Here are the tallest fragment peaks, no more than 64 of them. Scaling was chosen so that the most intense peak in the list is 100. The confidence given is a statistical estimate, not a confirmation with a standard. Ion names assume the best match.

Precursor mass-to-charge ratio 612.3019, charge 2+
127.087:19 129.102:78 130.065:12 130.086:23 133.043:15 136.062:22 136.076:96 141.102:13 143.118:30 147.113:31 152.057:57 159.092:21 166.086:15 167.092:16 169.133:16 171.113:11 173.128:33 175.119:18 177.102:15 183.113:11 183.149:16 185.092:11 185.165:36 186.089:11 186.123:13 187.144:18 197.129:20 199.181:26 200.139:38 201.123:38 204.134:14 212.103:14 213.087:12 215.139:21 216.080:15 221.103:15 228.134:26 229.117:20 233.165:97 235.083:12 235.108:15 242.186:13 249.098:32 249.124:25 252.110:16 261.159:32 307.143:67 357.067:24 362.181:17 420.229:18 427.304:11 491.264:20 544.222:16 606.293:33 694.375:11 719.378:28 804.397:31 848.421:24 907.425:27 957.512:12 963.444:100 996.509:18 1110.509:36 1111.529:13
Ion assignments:
y1 147.11
y2 307.14
y3 420.23
y4 491.26
y5 606.29
y6 719.38
y7 848.42
y8 963.44
y9 1110.51
b2 261.16
y1-H2O 129.10
y1-NH3 130.09
a2 233.17
immonium C(cam) 133.04
Best match: IFDEIDAIC[Carbamidomethyl]K
Conf.: 99%
PTMs: carbamidomethylation on C9 | Elemental formula: C54H86N12O18S | Bonds covered: 9 of 9 | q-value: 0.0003 | Protein's organism: Mus musculus | Neutral mass: 1222.589 Da

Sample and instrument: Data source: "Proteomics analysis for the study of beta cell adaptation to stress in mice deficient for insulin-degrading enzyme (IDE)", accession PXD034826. The sample material stems from Mus musculus. The digest was prepared with trypsin. The experiment used timsTOF as its mass spectrometer. Fragment peaks have been charge-reduced to 1+ wherever their charge could be determined.